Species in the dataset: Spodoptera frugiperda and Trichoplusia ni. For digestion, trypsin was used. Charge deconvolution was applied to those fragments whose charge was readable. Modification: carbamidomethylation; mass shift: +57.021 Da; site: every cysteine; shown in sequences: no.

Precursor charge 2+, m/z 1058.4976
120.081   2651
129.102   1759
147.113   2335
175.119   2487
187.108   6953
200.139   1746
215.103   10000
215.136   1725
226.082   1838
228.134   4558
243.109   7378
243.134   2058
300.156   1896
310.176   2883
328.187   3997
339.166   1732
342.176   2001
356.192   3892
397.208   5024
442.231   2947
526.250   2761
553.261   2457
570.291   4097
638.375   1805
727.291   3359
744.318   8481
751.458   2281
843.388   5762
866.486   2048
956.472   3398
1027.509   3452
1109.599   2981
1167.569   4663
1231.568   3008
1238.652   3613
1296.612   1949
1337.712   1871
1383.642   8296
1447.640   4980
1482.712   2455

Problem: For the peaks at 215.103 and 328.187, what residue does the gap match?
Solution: Delta = 113.084; match: leucine or isoleucine (L/I) (residue mass 113.084).

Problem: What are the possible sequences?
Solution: DVLNQVSEGM[+15.9949]ALVW[+31.9898]ESYK [probable]

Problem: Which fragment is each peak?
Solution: {"129.102": "y1-H2O+", "147.113": "y1+", "187.108": "a2+", "200.139": "int(LN-CO)", "215.103": "b2+", "228.134": "int(LN)", "243.109": "int(NQ)", "310.176": "y2+", "328.187": "b3+", "342.176": "int(NQV)", "356.192": "int(LNQ)", "397.208": "y3+", "442.231": "b4+", "526.250": "y4+", "553.261": "b5-NH3+", "570.291": "b5+", "727.291": "y5-NH3+", "744.318": "y5+", "843.388": "y6+", "956.472": "y7+", "1027.509": "y8+", "1167.569": "y10-CH4SO+", "1231.568": "y10+", "1296.612": "y11-CH4SO+", "1383.642": "y12-CH4SO+", "1447.640": "y12+", "1482.712": "y13-CH4SO+"}

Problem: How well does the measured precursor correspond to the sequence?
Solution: Calculation gives m/z 1058.4988, hence an error of -1.1 ppm.